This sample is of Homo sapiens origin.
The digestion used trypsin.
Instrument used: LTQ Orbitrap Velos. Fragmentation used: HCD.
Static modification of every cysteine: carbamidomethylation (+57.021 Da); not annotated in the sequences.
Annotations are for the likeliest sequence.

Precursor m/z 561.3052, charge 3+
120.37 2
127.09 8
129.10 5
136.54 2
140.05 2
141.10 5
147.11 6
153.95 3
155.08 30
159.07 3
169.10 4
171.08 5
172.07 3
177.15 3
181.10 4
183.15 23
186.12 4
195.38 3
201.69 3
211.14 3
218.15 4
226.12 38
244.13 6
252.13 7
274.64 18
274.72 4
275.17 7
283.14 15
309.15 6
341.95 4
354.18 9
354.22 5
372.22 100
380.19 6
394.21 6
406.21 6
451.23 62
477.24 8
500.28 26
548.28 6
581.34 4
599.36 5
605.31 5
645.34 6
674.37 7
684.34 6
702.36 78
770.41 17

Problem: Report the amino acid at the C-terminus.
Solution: Residue: lysine (K).

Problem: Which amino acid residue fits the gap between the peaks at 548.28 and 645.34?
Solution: The residue matching the gap of 97.06 is proline (P), residue mass 97.05.

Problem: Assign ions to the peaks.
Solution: 147.11: y_1 +K, 218.15: y_2 +A, 275.17: y_3 +G, 372.22: y_4 +P, 500.28: y_6 +GA, 599.36: y_7 +V, 770.41: y_9 +GN, 169.10: b_2 +PA, 226.12: b_3 +G, 394.21: b_5 +PA, 451.23: b_6 +G, 548.28: b_7 +P, 645.34: b_8 +P, 702.36: b_9 +G, 129.10: y_1-H2O, 354.22: y_4-H2O, 684.34: b_9-H2O, 141.10: a_2, 127.09: int. GP-CO, 155.08: int. GP, 172.07: int. GN, 183.15: int. PI-CO, 211.14: int. PI, 252.13: int. GPP, 283.14: int. GPAG, 309.15: int. GPPG, 477.24: int. PAGPPG

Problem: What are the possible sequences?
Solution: PAGPAGPPGPIGNVGAPGAK (firm, 99%)